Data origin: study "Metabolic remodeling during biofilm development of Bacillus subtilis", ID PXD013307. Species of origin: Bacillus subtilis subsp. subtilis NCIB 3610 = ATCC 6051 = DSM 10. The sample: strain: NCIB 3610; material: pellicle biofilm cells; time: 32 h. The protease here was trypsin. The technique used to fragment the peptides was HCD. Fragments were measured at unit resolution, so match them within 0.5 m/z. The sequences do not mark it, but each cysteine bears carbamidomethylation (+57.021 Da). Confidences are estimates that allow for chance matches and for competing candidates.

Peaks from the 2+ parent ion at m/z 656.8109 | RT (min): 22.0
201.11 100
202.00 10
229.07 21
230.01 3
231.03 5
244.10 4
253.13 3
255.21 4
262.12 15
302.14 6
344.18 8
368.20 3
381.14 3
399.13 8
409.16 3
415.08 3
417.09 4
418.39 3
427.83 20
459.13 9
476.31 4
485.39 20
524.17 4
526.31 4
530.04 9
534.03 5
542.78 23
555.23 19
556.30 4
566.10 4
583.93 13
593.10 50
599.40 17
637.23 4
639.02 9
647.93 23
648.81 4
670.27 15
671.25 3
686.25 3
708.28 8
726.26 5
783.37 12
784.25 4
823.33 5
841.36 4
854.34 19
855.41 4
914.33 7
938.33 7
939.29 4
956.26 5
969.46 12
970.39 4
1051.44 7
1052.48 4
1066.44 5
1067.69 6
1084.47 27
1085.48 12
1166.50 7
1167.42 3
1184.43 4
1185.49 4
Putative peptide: DIDDALDRHDK (99%)
Modifications: none
Calculated monoisotopic mass: 1311.6055 Da
Precursor error: +1.3 ppm
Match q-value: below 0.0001
Organism: Bacillus subtilis
Measured neutral mass: 1311.607 Da
Ions assigned:
262.12  y2
399.13  y3
555.23  y4
670.27  y5
783.37  y6
854.34  y7
427.83  y7²⁺
969.46  y8
485.39  y8²⁺
1084.47  y9
542.78  y9²⁺
599.40  y10²⁺
229.07  b2
344.18  b3
459.13  b4
530.04  b5
914.33  b8
1051.44  b9
1166.50  b10
583.93  b10²⁺
244.10  y2-H2O
381.14  y3-H2O
1066.44  y9-H2O
201.11  a2
647.93  precursor-H2O²⁺
556.30  y4 iso1
671.25  y5 iso1
784.25  y6 iso1
855.41  y7 iso1
970.39  y8 iso1
1052.48  b9 iso1
1085.48  y9 iso1
1167.42  b10 iso1